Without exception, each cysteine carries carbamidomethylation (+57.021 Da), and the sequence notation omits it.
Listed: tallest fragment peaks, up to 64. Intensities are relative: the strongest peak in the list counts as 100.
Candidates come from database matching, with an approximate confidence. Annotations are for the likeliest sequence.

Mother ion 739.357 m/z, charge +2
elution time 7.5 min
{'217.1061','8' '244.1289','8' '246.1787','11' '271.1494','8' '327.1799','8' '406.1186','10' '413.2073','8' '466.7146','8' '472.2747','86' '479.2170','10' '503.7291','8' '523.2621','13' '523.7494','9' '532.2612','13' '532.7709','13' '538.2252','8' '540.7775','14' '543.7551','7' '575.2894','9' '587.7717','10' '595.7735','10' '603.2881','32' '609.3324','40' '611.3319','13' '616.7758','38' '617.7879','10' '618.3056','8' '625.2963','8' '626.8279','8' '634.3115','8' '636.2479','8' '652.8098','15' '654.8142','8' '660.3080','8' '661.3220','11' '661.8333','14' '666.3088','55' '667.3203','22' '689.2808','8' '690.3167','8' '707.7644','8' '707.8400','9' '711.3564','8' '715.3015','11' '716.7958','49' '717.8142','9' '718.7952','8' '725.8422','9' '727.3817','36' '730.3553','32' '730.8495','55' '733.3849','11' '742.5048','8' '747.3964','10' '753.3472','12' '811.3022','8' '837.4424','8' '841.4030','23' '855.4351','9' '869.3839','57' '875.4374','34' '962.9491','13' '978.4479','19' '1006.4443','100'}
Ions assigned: 246.1787 = y2 | 472.2747 = y4 | 503.7291 = b8 2+ | 575.2894 = a5 | 587.7717 = y10 2+ | 603.2881 = b5 | 609.3324 = y5 | 616.7758 = b10 2+ | 666.3088 = b11 2+ | 715.3015 = b6-NH3 | 730.3553 = precursor-H2O 2+ | 730.8495 = precursor-NH3 2+ | 869.3839 = b7 | 875.4374 = y7 | 978.4479 = a8 | 1006.4443 = b8
Top hit: FRPSDEHHPEVK
Certainty: high, 99%
Alternatives: none
Modified residues: none
Monoisotopic mass: 1476.7110 Da
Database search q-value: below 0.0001
Protein's organism: Homo sapiens
Residues the ladder does not order: F1-R2, P3-D5, E6-H7, P9-E10

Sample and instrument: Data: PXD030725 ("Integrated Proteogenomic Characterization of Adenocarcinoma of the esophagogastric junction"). Organism: Homo sapiens. Proteolysis was carried out with trypsin. Acquisition was done on autoflex.